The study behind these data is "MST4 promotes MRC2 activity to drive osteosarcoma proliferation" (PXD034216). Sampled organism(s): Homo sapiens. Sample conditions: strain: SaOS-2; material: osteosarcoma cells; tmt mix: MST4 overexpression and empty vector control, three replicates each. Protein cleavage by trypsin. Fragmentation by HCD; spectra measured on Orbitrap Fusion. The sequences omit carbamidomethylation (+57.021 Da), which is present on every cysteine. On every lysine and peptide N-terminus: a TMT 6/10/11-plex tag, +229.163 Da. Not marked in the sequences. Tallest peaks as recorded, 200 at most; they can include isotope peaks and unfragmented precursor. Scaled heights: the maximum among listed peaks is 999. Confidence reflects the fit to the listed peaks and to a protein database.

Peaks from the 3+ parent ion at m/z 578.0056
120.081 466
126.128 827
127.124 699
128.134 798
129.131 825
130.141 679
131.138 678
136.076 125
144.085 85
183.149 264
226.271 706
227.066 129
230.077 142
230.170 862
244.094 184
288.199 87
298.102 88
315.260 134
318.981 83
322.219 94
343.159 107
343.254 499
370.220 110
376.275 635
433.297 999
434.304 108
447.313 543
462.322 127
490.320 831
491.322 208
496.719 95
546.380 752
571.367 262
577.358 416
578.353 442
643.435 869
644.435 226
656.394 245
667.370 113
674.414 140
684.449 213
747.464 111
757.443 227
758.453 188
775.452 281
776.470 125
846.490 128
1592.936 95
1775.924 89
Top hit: LFPSTAQDPLGK
Est. probability: 0.99
Modified residues: only the fixed ones; Chemical formula: C74[13C]8H132N16[15N]2O22; Mass error: -1.3 ppm; Explained intensity: 74%; Bond coverage: 9 of 11; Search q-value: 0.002; From protein: MLX-interacting protein (MLXIP, Q9HAP2); Position in protein: 648-659; Order taken from the database: P3-S4, Q7-D8
Fragment annotation: y_1 at 376.275, y_2 at 433.297, y_3 at 546.380, y_4 at 643.435, y_4^2 at 322.219, b_1 at 343.254, b_2 at 490.320, b_4 at 674.414, b_5 at 775.452, b_6 at 846.490, b_4-H2O at 656.394, b_5-H2O at 757.443, a_1 at 315.260, a_2 at 462.322, int(QD) at 244.094, Imm-F at 120.081, whole tag at 230.170, tag reporter at 126.128, tag reporter at 127.124, tag reporter at 128.134, tag reporter at 129.131, tag reporter at 130.141, tag reporter at 131.138, y_2 13C at 434.304, b_2 13C at 491.322, y_4 13C at 644.435, b_5-H2O 13C at 758.453